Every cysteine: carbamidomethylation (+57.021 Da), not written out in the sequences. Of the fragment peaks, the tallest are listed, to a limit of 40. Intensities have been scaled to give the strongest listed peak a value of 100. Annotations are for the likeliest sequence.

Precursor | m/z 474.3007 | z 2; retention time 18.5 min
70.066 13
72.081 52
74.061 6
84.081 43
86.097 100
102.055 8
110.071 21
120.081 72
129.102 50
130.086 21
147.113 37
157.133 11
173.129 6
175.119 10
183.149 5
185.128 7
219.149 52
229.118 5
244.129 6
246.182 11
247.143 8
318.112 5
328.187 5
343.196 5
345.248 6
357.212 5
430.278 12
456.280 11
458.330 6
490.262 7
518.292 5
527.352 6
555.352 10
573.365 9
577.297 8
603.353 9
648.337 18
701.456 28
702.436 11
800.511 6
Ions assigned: 147.113 (y1); 246.182 (y2); 345.248 (y3); 458.330 (y4); 573.365 (y5); 701.456 (y6); 800.511 (y7); 247.143 (b2); 490.262 (b4); 603.353 (b5); 129.102 (y1-H2O); 130.086 (y1-NH3); 555.352 (y5-H2O); 343.196 (b6-NH3 2+); 219.149 (a2); 229.118 (internal DI); 244.129 (internal KD); 328.187 (internal DIV); 357.212 (internal KDI); 456.280 (internal VKDI); 72.081 (immonium V); 84.081 (immonium K-NH3); 86.097 (immonium L/I); 120.081 (immonium F)
Best match: FVKDIVVK (0.99)
PTMs: none; Elemental formula: C46H78N10O11; Monoisotopic mass: 946.5852 Da; Precursor error: +1.8 ppm; Intensity explained: 79%; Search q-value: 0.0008; Taxon: Pseudoramibacter alactolyticus

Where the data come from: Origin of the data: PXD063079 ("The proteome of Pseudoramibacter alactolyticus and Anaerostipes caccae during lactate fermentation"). Species in the dataset: Anaerostipes caccae and Pseudoramibacter alactolyticus. The sample: material: cells; time: mid-exponential phase. Protease for the digest: trypsin. Instrument used: Q Exactive. Fragmentation used: HCD.